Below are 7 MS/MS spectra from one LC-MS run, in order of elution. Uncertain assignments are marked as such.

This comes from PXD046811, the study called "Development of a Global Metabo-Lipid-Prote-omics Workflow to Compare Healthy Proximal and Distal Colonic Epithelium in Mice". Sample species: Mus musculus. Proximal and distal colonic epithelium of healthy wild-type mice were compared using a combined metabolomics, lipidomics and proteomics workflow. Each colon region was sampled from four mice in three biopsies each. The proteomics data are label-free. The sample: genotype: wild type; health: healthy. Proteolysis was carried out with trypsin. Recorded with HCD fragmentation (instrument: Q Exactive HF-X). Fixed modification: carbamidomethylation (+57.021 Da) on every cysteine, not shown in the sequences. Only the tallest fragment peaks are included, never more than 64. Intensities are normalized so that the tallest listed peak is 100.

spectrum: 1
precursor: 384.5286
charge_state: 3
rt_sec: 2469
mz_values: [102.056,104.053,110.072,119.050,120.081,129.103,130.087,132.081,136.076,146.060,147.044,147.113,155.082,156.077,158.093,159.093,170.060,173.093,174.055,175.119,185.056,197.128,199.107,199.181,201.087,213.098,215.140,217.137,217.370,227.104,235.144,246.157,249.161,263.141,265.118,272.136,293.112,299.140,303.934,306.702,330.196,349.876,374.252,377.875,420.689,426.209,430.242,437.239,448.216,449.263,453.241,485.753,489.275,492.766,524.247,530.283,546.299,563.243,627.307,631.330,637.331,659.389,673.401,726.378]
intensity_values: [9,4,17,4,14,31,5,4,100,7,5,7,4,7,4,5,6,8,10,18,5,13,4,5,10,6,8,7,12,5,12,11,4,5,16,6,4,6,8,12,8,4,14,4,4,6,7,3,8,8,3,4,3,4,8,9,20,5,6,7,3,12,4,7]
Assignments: 102.056: imm. E | 129.103: y1-H2O | 130.087: y1-NH3 | 136.076: imm. Y | 147.113: y1 | 265.118: a2 | 293.112: b2 | 330.196: y6^2 | 374.252: y3 | 430.242: y8^2 | 485.753: y9-H2O^2 | 489.275: y4 | 546.299: y5 | 659.389: y6
ID: YEAELGDARK (0.99)
Modified residues: none
Calculated monoisotopic mass: 1150.5619 Da

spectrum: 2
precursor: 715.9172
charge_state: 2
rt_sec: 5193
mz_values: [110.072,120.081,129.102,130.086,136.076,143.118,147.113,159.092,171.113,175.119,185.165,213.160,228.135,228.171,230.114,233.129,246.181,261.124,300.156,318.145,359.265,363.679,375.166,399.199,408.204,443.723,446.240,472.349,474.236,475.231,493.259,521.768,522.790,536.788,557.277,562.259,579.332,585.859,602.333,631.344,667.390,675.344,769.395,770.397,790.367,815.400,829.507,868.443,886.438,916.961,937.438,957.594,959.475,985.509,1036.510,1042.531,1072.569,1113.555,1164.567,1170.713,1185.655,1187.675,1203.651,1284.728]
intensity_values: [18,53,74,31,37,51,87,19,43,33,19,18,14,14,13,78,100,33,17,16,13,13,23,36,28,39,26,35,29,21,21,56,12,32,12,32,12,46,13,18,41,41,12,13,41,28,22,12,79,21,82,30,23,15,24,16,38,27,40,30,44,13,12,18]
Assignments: 129.102: y1-H2O | 130.086: y1-NH3 | 136.076: imm. Y | 147.113: y1 | 185.165: internal IV-CO | 213.160: internal IV | 228.171: y2-H2O | 233.129: a2 | 246.181: y2 | 261.124: b2 | 318.145: b3 | 359.265: y3 | 375.166: b4 | 446.240: a5 | 472.349: y4 | 474.236: b5 | 536.788: b10^2 | 585.859: y11^2 | 602.333: b6 | 667.390: y12^2 | 829.507: y7 | 957.594: y8 | 959.475: b9 | 1072.569: b10 | 1170.713: y11 | 1185.655: b11 | 1284.728: b12
ID: PYGGVKLEDLIVK (0.99)
Modified residues: none
Calculated monoisotopic mass: 1429.8181 Da

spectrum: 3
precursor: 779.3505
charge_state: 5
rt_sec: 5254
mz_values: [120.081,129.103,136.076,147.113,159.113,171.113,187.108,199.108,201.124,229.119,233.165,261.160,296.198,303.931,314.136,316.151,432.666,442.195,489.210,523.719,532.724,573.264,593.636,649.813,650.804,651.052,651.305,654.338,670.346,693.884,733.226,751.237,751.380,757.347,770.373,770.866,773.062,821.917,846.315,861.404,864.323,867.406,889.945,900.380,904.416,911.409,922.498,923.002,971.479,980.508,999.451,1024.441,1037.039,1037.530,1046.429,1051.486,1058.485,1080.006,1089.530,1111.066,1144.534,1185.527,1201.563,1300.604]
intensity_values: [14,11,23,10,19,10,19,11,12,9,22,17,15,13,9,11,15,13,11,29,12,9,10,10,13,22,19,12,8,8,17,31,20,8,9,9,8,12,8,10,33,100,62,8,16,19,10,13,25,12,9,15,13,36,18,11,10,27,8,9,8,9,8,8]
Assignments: 120.081: imm. F | 129.103: y1-H2O | 136.076: imm. Y | 147.113: y1 | 159.113: internal SV-CO | 171.113: internal PT-CO | 187.108: internal SV | 199.108: internal PT | 201.124: internal LS | 229.119: internal VE | 233.165: internal LF-CO | 261.160: internal LF | 314.136: internal PTD | 316.151: internal SVE | 442.195: internal PTDQ | 593.636: y14^3 | 654.338: y5 | 670.346: y10^2 | 733.226: b6-H2O | 751.237: b6 | 846.315: b7-H2O | 864.323: b7 | 867.406: y21^3 | 889.945: y14^2 | 971.479: y15^2 | 1046.429: b9-H2O | 1051.486: y16^2 | 1080.006: y17^2 | 1089.530: y8 | 1201.563: y19^2 | 1300.604: y21^2
ID: CEDCSVLLSVEPTDQGCYPLNDHLFCKPCHLK via the M+1 peak (0.85)
Modified residues: only the fixed ones
Calculated monoisotopic mass: 3890.7195 Da

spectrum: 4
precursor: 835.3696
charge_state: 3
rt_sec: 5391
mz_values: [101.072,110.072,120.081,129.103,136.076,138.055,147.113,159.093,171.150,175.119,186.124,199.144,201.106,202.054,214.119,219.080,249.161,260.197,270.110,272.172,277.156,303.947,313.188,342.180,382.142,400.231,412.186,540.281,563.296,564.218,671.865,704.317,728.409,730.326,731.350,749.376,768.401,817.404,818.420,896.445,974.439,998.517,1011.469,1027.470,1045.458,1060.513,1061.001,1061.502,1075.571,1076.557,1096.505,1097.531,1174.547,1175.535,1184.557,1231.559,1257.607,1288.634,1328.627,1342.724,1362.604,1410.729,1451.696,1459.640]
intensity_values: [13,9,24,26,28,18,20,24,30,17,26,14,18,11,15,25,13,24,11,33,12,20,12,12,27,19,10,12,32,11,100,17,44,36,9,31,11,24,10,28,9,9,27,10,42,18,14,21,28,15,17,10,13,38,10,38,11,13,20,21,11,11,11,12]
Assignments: 101.072: imm. Q | 120.081: imm. F | 136.076: imm. Y | 159.093: imm. W | 175.119: y1 | 270.110: internal PGD | 272.172: y2 | 400.231: y3 | 412.186: internal PGDAA | 563.296: y4 | 564.218: internal PMGYD | 730.326: y11^2 | 731.350: b6 | 749.376: y5 | 896.445: y6 | 974.439: b9 | 1011.469: y7 | 1045.458: b10 | 1174.547: y8 | 1231.559: y9 | 1362.604: y10 | 1459.640: y11
ID: GTW(diox)EKPGDAAPMGYDFWYQPR (0.80)

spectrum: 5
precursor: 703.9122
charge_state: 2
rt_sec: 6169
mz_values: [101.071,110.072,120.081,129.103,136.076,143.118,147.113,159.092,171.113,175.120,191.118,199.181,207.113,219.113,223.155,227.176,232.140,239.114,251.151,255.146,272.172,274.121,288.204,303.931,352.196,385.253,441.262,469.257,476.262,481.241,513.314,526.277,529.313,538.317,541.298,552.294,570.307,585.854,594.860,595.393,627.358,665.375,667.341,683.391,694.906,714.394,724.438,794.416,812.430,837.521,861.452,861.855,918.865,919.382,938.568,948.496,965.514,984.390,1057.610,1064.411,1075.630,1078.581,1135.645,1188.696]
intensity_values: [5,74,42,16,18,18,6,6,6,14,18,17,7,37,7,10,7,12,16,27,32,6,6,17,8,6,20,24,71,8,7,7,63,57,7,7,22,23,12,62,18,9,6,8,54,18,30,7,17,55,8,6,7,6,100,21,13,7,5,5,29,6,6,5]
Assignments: 110.072: imm. H | 120.081: imm. F | 175.120: y1 | 191.118: a2 | 199.181: internal LI-CO | 219.113: b2 | 223.155: internal LH-CO | 227.176: internal LI | 239.114: internal HT | 251.151: internal LH | 255.146: y2-NH3 | 272.172: y2 | 352.196: internal LHT | 385.253: y3 | 441.262: a4 | 469.257: b4 | 481.241: internal HTLE | 529.313: y9-H2O^2 | 538.317: y9^2 | 552.294: b5-H2O | 570.307: b5 | 585.854: y10-H2O^2 | 594.860: y10^2 | 595.393: y5 | 665.375: b6-H2O | 683.391: b6 | 694.906: precursor-H2O^2 | 724.438: y6 | 794.416: b7-H2O | 812.430: b7 | 837.521: y7 | 938.568: y8 | 1057.610: y9-H2O | 1075.630: y9 | 1135.645: b10
ID: AFLHTLEPLIPR (0.99)
Modified residues: none
Calculated monoisotopic mass: 1405.8082 Da

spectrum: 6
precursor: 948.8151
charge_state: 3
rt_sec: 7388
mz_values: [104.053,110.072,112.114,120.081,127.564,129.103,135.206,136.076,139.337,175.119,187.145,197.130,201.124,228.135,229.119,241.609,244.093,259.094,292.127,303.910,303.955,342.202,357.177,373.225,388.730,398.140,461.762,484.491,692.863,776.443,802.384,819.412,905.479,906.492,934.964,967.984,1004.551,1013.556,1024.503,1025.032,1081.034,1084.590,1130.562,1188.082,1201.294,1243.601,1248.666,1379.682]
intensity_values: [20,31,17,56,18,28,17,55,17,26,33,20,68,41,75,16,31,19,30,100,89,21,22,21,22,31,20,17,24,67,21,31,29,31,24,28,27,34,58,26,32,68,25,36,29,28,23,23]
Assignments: 110.072: imm. H | 120.081: imm. F | 175.119: y1 | 201.124: a2 | 229.119: b2 | 342.202: b3 | 357.177: internal LQD | 1081.034: y19^2 | 1084.590: y9 | 1130.562: y20^2 | 1188.082: y21^2 | 1243.601: y22-NH3^2
ID: DILQDVLDADLSN(deam)EAFPFSTHQLVR (0.75)

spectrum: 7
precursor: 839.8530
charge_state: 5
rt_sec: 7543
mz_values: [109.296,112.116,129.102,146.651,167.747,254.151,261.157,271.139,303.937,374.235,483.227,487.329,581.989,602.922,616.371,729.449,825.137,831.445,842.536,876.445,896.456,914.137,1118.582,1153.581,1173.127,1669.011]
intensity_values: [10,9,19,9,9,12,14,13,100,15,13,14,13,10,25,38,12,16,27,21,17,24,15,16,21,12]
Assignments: 129.102: y1-H2O | 254.151: internal PVG | 261.157: y2 | 271.139: internal NGV | 374.235: y3 | 487.329: y4 | 616.371: y5 | 729.449: y6 | 842.536: y7 | 876.445: b24^3 | 914.137: b25^3
ID: SKESDIMTTNGVIHVVDKLLYPADIPVGNDQLLELLNK via the M+3 peak (0.40); or SKESDIMTTN(deam)GVIHVVDKLLYPADIPVGNDQLLELLNK via the M+2 peak (0.15)
The 1 Da shift has two readings: isotope or deamidation.